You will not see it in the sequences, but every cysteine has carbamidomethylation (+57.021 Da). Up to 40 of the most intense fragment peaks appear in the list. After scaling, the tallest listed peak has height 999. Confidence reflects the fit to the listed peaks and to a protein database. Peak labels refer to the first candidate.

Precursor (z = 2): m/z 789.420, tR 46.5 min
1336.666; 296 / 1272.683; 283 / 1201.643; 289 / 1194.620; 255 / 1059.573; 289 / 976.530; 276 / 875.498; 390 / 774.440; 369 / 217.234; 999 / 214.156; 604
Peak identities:
| m/z | ion |
|---|---|
| 214.156 | a2 |
| 774.440 | y8 |
| 875.498 | y9 |
| 976.530 | y10 |
| 1059.573 | y11-CH4SO |
| 1194.620 | y12 |
| 1201.643 | y13-CH4SO |
| 1272.683 | y14-CH4SO |
| 1336.666 | y14 |
First choice: QIAAAM[+15.9949]TTTAVSGLAR
Posterior probability: 90%
Modified residues: oxidation on M6; Monoisotopic mass: 1576.8243 Da; Explained intensity: 75%; Bonds covered: 5 of 15; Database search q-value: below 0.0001; Measured neutral mass: 1576.825 Da; Order taken from the database: Q1-I2, A5-M6, T9-R16

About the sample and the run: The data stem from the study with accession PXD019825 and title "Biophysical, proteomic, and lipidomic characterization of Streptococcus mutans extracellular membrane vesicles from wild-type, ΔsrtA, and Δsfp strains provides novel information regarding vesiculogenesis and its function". The sample originates from Streptococcus mutans serotype C. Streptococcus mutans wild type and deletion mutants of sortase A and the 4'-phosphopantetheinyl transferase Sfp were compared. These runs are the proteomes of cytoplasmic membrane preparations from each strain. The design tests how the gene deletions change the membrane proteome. The proteins had been digested by trypsin. Instrument of acquisition: Q Exactive HF.